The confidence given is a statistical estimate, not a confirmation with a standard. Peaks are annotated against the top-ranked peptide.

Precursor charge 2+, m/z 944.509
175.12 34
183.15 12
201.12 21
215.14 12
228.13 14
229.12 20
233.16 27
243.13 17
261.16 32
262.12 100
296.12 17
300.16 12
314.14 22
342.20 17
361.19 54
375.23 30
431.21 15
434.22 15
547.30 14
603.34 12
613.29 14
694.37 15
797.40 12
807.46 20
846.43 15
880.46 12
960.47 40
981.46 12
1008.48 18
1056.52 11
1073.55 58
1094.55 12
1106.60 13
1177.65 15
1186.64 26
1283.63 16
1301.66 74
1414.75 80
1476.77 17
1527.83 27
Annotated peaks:
175.12: y1+
201.12: internal TV
215.14: internal EL-CO
228.13: internal LN
229.12: internal ID
243.13: internal EL
262.12: b2+
342.20: internal IID
361.19: b3+
375.23: y3+
603.34: y5+
846.43: y7+
960.47: y8+
1056.52: y9-NH3+
1073.55: y9+
1186.64: y10+
1301.66: y11+
1414.75: y12+
1527.83: y13+
Sequence: FNVIIDILNNELDTVR
ID confidence: 99%
Elemental formula: C84H138N22O27
Calculated mass: 1887.0102 Da
Intensity explained: 66%
Backbone bonds with an ion: 11 of 15
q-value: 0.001
From protein: Uncharacterized protein (g.22145, A0A1B6GCI3)
Observed mass: 1887.003 Da
Stretches of unproven order: F1-N2, N10-E11, L12-D13, T14-V15

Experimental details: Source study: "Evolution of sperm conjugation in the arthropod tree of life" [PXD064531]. Conditions of this sample: organism: Cuerna striata; material: spermatostyles (pooled from several males); extract: SDS-PAGE gel slice, in-gel tryptic digest; fraction: gel slice 2. Proteolysis was carried out with trypsin. MS used: Orbitrap Fusion Lumos.